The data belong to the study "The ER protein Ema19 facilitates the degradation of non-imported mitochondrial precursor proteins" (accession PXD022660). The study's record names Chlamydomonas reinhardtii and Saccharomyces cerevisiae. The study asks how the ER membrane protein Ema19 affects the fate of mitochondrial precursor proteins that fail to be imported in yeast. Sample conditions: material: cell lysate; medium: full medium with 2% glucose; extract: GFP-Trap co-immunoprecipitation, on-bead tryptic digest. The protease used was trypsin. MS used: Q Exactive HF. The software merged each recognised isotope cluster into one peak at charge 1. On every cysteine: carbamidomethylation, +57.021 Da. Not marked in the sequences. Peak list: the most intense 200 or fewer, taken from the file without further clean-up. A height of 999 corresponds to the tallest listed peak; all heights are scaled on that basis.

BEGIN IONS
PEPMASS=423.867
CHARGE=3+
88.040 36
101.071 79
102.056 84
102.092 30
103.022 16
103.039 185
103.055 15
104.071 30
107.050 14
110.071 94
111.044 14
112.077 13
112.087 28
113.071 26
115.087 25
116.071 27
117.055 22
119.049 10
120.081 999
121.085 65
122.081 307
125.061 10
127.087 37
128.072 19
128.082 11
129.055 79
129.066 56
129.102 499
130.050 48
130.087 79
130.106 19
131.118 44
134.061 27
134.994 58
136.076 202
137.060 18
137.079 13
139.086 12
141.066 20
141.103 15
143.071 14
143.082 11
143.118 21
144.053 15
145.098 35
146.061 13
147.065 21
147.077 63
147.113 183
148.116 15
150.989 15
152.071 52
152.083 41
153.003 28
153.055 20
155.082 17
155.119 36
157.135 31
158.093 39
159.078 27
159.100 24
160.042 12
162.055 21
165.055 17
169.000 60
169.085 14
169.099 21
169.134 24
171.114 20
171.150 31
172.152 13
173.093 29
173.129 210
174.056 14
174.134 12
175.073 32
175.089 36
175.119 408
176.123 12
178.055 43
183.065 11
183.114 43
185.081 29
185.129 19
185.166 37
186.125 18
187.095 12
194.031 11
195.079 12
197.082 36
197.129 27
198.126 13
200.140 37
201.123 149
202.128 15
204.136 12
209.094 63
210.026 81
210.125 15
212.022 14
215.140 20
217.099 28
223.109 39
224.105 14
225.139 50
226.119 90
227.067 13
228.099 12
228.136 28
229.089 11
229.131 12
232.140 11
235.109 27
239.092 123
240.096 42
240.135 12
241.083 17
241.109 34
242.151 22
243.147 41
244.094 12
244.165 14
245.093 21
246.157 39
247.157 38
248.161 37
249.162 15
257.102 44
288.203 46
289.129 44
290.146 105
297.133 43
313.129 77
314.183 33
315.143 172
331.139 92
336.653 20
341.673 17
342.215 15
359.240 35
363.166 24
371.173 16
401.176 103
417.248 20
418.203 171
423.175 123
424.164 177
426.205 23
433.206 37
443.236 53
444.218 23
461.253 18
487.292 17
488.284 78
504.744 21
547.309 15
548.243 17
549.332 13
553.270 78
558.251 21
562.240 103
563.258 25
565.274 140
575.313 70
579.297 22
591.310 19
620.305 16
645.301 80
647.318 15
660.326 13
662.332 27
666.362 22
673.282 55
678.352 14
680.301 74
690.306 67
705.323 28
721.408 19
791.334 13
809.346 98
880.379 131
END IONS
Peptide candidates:
#1 FNKAEDFQDR (99%)
Mods: none; Monoisotopic mass: 1268.5786 Da; Matched intensity: 29%; Bond coverage: 8 of 9; Neutral mass: 1268.579 Da
Identified fragments:
  88.040 Imm-D
  101.071 Imm-Q
  102.056 Imm-E
  112.087 Imm-R-NH3
  120.081 Imm-F
  121.085 Imm-F 13C
  158.093 y1-NH3
  175.119 y1
  176.123 y1 13C
  187.095 b3-NH3++
  245.093 b2-NH3
  290.146 y2
  314.183 NKA internal
  401.176 y3-NH3
  418.203 y3
  443.236 b4-H2O
  461.253 b4
  504.744 y8++
  548.243 b9++
  565.274 y4
  680.301 y5
  705.323 b6
  791.334 y6-H2O
  809.346 y6
  880.379 y7